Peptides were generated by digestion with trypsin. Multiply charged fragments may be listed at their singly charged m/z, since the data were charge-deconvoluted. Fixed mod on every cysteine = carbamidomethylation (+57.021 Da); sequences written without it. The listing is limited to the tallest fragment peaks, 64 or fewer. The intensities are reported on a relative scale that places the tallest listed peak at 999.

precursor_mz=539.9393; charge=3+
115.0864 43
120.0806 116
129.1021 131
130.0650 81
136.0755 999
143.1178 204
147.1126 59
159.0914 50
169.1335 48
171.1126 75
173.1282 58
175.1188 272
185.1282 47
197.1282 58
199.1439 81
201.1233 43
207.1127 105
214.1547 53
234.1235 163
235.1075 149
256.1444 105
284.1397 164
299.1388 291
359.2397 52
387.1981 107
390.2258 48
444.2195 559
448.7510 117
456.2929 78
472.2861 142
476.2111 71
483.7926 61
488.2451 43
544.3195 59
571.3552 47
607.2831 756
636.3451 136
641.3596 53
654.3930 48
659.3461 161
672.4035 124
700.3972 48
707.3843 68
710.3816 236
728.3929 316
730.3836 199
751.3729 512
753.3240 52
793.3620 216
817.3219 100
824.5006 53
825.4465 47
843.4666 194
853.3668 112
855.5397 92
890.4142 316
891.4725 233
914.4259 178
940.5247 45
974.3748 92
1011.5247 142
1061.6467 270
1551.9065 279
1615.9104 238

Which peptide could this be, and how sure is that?
AKPLSSGSPWYGPDR [near certain, 99%]

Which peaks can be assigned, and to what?
imm(Y): 136.08
imm(W): 159.09
internal LS-CO: 173.13
y(1): 175.12
b(4)-NH3^2: 197.13
internal LS: 201.12
internal PW-CO: 256.14
internal PW: 284.14
y(3): 387.20
y(4): 444.22
y(5): 607.28
b(7): 641.36
a(8): 700.40
b(8)-H2O: 710.38
b(8): 728.39
y(6): 793.36
b(9): 825.45
y(7): 890.41
b(10): 1011.52

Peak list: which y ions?
y1, y3, y4, y5, y6 and y7.

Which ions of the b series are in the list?
b7, b8, b9 and b10.

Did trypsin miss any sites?
No missed cleavages.

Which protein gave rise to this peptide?
Chlorophyll a-b binding protein 50, chloroplastic (CAB50, P27496, Nicotiana tabacum), residues 42 to 56 (shared; other genes: 1).